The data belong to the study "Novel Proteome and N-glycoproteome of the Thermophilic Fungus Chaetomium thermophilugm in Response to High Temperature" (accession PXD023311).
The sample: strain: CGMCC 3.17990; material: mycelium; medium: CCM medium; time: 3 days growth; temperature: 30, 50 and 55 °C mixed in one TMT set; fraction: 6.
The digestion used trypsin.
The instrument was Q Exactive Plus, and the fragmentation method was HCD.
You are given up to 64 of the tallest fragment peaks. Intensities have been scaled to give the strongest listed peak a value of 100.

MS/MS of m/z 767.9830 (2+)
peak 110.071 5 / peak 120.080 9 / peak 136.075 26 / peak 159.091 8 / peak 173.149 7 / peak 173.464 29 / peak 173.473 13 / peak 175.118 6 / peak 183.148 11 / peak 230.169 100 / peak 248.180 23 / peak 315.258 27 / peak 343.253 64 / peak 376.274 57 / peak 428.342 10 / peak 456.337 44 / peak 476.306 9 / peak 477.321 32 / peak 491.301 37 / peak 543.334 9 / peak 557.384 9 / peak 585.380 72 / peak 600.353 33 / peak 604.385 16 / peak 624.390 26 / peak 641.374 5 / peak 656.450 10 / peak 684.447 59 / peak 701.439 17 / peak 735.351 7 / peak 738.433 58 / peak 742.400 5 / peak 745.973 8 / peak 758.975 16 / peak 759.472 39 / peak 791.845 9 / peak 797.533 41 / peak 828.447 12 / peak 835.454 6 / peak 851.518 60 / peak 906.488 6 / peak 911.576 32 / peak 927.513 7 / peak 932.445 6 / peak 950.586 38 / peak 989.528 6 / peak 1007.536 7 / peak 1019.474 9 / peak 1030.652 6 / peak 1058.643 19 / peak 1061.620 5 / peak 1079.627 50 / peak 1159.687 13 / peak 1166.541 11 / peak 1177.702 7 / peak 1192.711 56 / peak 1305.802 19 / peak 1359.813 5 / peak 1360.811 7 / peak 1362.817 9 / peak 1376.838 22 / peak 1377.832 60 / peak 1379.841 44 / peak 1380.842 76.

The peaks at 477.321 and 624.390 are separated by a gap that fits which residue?
The observed gap, 147.069, agrees with the residue mass of phenylalanine (F), 147.068.

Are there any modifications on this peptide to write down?
Yes, this peptide has a TMT 6/10/11-plex tag on the N-terminus and a TMT 6/10/11-plex tag on K9.

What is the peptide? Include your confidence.
(tmt)-LIEVLNFTK(tmt)
Conf.: high

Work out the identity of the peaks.
immonium F (120.080) | cleaved tag (230.169) | a1 (315.258) | b1 (343.253) | y1 (376.274) | a2 (428.342) | b2 (456.337) | y2 (477.321) | a3 (557.384) | b3 (585.380) | y3 (624.390) | a4 (656.450) | b4 (684.447) | y4 (738.433) | precursor-H2O++ (758.975) | precursor-NH3++ (759.472) | b5 (797.533) | y5 (851.518) | b6 (911.576) | y6 (950.586) | a7 (1030.652) | b7 (1058.643) | y7-H2O (1061.620) | y7 (1079.627) | b8 (1159.687) | y8 (1192.711)